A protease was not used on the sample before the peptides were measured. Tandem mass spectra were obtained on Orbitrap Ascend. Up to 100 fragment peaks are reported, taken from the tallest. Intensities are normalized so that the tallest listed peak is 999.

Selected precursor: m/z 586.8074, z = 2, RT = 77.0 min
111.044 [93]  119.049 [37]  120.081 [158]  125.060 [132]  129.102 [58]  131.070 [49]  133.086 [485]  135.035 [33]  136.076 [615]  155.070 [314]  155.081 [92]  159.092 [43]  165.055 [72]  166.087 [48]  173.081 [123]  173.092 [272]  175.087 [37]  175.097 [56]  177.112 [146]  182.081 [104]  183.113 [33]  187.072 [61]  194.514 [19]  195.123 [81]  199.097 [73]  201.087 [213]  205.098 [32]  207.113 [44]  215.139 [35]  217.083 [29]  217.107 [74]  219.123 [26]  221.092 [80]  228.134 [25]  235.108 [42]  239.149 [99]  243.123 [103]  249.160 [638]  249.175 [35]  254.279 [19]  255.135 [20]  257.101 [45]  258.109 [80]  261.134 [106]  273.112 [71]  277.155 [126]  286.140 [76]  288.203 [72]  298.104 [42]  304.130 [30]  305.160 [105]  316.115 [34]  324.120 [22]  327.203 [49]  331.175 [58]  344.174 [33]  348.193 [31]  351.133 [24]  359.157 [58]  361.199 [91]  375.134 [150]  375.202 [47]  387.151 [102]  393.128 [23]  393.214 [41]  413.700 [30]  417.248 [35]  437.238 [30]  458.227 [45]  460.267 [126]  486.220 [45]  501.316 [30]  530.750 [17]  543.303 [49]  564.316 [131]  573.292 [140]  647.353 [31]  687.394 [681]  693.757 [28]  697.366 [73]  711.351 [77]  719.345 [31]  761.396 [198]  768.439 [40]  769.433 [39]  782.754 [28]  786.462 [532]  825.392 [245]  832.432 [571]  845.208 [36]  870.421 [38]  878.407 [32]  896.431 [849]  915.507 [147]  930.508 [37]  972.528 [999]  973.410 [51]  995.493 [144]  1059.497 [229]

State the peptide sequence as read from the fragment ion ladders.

The precursor at m/z 586.8074, charge 2+, has a neutral mass of 1171.600 Da.

The y ions, taken from the C-terminus, build up from water plus a proton (19.018):
y1 205.098: +186.080 = W
y2 361.199: +156.101 = R
y3 460.267: +99.068 = V
y5 687.394: +227.127 = a mass that would fit A + R, or L/I + N, or Q + V
y6 786.462: +99.068 = V
y7 915.507: +129.045 = E
y8 972.528: +57.021 = G
Last y ion to whole peptide (MH+): 200.08 = a mass that would fit A + E, or C + P

b ladder as read from the N-terminus, with a proton (1.007) as the base:
b2 201.087: +200.080 = a mass that would fit A + E, or C + P
b3 258.109: +57.022 = G
b4 387.151: +129.042 = E
b5 486.220: +99.069 = V

Sequence with mass gaps: <gap 200.080>GEV<gap 227.127>VRW.

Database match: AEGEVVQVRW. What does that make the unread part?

200.080 Da is AE, whose residues add up to 200.080.
227.127 Da is VQ, whose residues add up to 227.127.
The peptide's calculated mass is 1171.599 Da.

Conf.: 99%
Matched peaks: y1 at 205.098; y2 at 361.199; y3 at 460.267; y5 at 687.394; y6 at 786.462; y7 at 915.507; y8 at 972.528; b2 at 201.087; b3 at 258.109; b4 at 387.151; b5 at 486.220; y2-NH3 at 344.174; y6-NH3 at 769.433; a2 at 173.092; a4 at 359.157; a5 at 458.227; GEV internal at 286.140; EGE-H2O internal at 298.104; EGE internal at 316.115; VVQ internal at 327.203; W immonium at 159.092
Probably co-isolated: LYANM[Oxidation]FERL [z=2] - b2 at 277.155; y2 at 288.203; b3 at 348.193; y3 at 417.248; y4 at 564.316; y5 at 711.351; y6 at 825.392; y7 at 896.431; y8 at 1059.497